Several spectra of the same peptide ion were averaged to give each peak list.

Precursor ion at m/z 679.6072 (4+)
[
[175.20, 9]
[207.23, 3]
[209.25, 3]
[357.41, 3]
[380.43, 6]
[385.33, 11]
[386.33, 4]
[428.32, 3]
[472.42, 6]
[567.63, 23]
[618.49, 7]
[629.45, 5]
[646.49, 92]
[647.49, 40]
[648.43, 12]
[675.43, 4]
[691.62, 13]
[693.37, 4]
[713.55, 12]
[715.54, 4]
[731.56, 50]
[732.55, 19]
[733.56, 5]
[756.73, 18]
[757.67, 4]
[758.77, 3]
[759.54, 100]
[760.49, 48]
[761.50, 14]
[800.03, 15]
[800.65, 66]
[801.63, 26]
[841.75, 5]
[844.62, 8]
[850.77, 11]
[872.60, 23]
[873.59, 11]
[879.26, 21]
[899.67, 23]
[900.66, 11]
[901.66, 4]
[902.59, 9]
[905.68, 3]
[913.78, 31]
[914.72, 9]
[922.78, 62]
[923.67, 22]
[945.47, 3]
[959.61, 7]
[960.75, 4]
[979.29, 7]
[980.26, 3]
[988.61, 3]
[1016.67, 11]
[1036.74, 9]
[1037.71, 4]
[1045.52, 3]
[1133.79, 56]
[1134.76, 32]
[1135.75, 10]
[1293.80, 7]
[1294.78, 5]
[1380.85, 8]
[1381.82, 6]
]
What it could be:
  RVEFNIISGTSMSC[Carbamidomethyl]PHVSGLAALLR (very high, 99%)
Modified residues: carbamidomethylation on C14; Formula: C117H195N35O35S2; Order not fixed by the main ion series: R1-E3, F4-N5, G19-A21, A22-L24
Labelled peaks: 759.54 is b6, 646.49 is b5, 800.65 is y8, 922.78 is y18 2+, 1133.79 is y11, 731.56 is a6, 760.49 is b6 M+1, 1134.76 is y11 M+1, 913.78 is y18-H2O 2+, 801.63 is y8 M+1, 567.63 is y11 2+ or y16 3+, 872.60 is b7, 899.67 is y9, 879.26 is y17 2+, 756.73 is y14 2+, 800.03 is y15 2+, 713.55 is y7, 900.66 is y9 M+1, 1016.67 is b9, 385.33 is b3, 873.59 is b7 M+1, 850.77 is y16 2+, 175.20 is y1, 1036.74 is y10, 1380.85 is y13, 844.62 is a7, 979.29 is y19 2+, 1293.80 is y12, 959.61 is b8, 618.49 is a5, 1381.82 is y13 M+1, 380.43 is b6 2+, 472.42 is y4, 1294.78 is y12 M+1, 629.45 is b5-NH3, 1037.71 is y10 M+1, 386.33 is b3 M+1, 960.75 is b8 M+1

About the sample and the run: Species: Zea mays. For these spectra the fragmentation method was HCD. The fragment scans are low resolution (about ±0.5 m/z).